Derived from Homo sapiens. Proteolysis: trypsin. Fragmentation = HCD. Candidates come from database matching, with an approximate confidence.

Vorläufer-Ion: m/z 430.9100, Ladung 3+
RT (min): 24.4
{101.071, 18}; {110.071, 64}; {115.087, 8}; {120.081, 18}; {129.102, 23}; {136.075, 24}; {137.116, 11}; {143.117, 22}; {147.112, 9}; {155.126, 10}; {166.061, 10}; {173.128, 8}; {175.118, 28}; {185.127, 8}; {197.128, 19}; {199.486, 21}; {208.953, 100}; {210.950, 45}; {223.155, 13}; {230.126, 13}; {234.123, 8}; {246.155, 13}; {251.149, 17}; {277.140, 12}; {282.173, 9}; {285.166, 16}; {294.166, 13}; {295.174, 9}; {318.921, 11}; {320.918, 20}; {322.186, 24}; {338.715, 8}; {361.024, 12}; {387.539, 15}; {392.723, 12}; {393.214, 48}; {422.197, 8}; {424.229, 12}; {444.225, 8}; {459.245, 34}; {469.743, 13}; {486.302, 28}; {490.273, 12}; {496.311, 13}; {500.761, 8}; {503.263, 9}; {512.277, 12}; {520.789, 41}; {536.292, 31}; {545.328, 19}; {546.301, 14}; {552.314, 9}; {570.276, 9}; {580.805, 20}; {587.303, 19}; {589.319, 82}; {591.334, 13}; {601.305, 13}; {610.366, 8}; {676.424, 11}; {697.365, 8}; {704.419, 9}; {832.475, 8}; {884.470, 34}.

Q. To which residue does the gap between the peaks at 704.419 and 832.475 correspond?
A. Observed difference: 128.056. Matching residue: glutamine (Q). Residue mass: 128.059.

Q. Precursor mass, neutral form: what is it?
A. From (m/z − 1.00728) × 3 we get 1289.708 Da.

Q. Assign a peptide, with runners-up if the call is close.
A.
1. LHRPSLQHFR [confident]

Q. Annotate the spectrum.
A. 175.12: y1, 322.19: y2, 459.25: y3, 230.13: y3^2, 587.30: y4, 884.47: y7, 520.79: y8^2, 589.32: y9^2, 393.21: y9^3, 251.15: b2, 591.33: b5, 704.42: b6, 832.48: b7, 570.28: y4-17, 512.28: y8-17^2, 580.81: y9-17^2, 223.16: a2, 676.42: a6, 101.07: imm. Q, 110.07: imm. H, 120.08: imm. F